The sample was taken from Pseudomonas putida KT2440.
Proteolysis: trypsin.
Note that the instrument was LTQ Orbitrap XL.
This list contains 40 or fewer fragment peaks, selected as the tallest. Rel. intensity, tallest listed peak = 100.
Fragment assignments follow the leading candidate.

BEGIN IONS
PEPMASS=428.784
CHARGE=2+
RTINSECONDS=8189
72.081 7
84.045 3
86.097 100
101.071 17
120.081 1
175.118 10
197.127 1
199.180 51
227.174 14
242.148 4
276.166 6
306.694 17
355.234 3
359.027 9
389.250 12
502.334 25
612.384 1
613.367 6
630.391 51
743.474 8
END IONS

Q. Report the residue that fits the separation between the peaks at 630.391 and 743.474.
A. Observed 113.083, residue mass 113.084, matched to leucine or isoleucine (L/I).

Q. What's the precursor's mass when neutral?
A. Neutral mass = 2 × (m/z − 1.00728) = 855.553 Da.

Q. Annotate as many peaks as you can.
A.
- y1 +R, 175.118
- y2 +T, 276.166
- y3 +L, 389.250
- y4 +L, 502.334
- y5 +Q, 630.391
- y6 +L, 743.474
- b2 +LL, 227.174
- b3 +Q, 355.234
- y5-H2O, 612.384
- y5-NH3, 613.367
- y5-H2O 2+, 306.694
- a2, 199.180
- int LQ, 242.148
- immonium Q-NH3, 84.045
- immonium L/I, 86.097
- immonium Q, 101.071

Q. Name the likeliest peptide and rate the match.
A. LLQLLTR 98%

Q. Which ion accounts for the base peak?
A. m/z 86.097 represents immonium L/I, namely the immonium ion of leucine or isoleucine.

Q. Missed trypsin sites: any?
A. Zero.

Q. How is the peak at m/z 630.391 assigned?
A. Peak at m/z 630.391, assigned y5: the last 5 residues (QLLTR), charge 1+.

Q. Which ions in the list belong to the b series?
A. b2 and b3.